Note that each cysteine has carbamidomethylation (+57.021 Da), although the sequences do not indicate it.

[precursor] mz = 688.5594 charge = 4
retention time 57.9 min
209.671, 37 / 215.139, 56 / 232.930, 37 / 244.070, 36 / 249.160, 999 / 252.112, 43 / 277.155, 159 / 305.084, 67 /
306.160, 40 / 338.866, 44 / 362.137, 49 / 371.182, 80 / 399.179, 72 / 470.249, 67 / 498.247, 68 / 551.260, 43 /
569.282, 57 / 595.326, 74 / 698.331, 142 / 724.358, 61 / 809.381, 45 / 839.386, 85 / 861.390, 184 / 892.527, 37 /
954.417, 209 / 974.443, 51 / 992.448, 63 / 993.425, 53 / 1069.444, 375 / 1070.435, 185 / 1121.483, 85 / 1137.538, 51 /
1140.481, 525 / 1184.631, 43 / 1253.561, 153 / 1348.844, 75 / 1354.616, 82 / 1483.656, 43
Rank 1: YIFGGHVAEYMETLADDDEERYK
Match probability: 0.99
Calculated mass: 2750.2170 Da
Mass error: -3.1 ppm
Intensity explained: 65%
Source protein: Large ribosomal subunit protein uL18 C-terminal eukaryotes domain-containing protein (SMACR_05557, A0A8S8ZYM3)
Residues: 36-58
Organism: Sordaria macrospora
Order taken from the database: Y1-I2, F3-Y10, E20-K23
Ions assigned:
ion	m/z
TL internal	215.14
a2	249.16
b2	277.16
MET internal	362.14
FGGH internal	399.18
y4	595.33
y5	724.36
y6	839.39
y7	954.42
y8	1069.44
b10	1137.54
y9	1140.48
y10	1253.56
y11	1354.62
y12	1483.66

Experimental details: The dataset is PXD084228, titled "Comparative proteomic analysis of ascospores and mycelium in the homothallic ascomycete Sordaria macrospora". The origin of the sample is Sordaria macrospora. The sample: genotype: wild type; medium: SWG medium. Peptides were produced with trypsin as the protease. Fragment spectra were generated by HCD and measured on Q Exactive HF.